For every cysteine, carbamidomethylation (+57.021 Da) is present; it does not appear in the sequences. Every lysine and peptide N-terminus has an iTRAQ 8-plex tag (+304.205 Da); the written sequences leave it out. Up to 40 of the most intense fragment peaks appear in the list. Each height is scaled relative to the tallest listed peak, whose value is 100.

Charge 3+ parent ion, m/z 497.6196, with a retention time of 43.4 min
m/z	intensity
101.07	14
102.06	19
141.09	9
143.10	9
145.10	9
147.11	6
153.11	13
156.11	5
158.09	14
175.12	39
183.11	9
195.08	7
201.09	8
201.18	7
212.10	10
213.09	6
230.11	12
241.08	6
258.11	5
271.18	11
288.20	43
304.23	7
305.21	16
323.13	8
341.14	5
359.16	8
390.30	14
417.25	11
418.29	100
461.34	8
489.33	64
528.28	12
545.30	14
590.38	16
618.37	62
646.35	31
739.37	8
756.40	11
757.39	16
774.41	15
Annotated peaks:
| m/z | ion |
|---|---|
| 101.07 | Imm-Q |
| 102.06 | Imm-E |
| 158.09 | y1-17 |
| 175.12 | y1 |
| 201.09 | int AE |
| 212.10 | int QT-18 |
| 230.11 | int QT |
| 258.11 | int QE |
| 271.18 | y2-17 |
| 288.20 | y2 |
| 305.21 | whole tag |
| 341.14 | int TQE-18 |
| 359.16 | int TQE |
| 390.30 | a1 |
| 417.25 | y3 |
| 418.29 | b1 |
| 461.34 | a2 |
| 489.33 | b2 |
| 528.28 | y4-17 |
| 545.30 | y4 |
| 590.38 | a3 |
| 618.37 | b3 |
| 646.35 | y5 |
| 756.40 | y6-18 |
| 757.39 | y6-17 |
| 774.41 | y6 |
Proposed peptides:
1. LAEVQTQELR | 0.99
PTMs: only the fixed ones
Theoretical neutral mass: 1489.8407 Da
Bonds covered: 9 of 9
Precursor neutral mass: 1489.837 Da
Stretches of unproven order: none

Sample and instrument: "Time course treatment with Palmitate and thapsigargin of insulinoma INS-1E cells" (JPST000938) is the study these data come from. The sample analysed here came from Rattus rattus. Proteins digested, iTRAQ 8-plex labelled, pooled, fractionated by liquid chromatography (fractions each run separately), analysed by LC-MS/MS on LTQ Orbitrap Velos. Digest: trypsin. The measurements used LTQ Orbitrap Velos as the mass spectrometer and HCD for fragmentation.